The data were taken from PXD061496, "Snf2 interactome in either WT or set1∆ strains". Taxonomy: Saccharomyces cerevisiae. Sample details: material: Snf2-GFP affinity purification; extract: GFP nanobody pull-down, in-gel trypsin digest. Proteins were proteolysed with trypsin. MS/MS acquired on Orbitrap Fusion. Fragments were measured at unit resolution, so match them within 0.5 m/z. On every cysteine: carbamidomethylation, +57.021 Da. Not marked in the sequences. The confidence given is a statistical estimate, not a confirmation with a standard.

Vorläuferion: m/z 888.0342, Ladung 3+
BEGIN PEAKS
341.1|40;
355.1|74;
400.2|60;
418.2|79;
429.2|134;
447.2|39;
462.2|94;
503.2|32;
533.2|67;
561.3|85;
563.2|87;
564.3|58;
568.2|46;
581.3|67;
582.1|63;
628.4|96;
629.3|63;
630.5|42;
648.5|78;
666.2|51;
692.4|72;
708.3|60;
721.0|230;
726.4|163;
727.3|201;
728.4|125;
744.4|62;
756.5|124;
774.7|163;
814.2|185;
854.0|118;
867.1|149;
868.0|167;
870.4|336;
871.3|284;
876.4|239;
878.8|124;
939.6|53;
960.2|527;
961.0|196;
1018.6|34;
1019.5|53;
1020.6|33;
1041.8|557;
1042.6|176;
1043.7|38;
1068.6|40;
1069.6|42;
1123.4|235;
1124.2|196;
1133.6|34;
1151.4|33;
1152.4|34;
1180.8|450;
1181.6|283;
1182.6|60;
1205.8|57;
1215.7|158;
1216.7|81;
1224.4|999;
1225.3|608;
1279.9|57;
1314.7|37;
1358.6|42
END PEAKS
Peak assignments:
y11^2+ 692.4
y11^3+ 462.2
y12^2+ +G 721.0
y13^2+ +A 756.5
y14^2+ +D 814.2
y15^2+ +E 878.8
y16^2+ +Y 960.2
y17^2+ +Y 1041.8
y19^2+ +DY 1180.8
y20^2+ +S 1224.4
b4 418.2
b5 +Y 581.3
b6 +Y 744.4
b9 +YED 1151.4
b4-18 400.2
b5-18 563.2
b6-18 726.4
b6-17 727.3
Putative IDs: {"NTSDYYYEDAGSNQYYVTQ(+0.98)HDK": 0.50, "NTSDYYYEDAGSN(+0.98)QYYVTQHDK": 0.25, "NTSDYYYEDAGSNQ(+0.98)YYVTQHDK": 0.10}
Organism: Saccharomyces cerevisiae; Precursor neutral mass: 2661.081 Da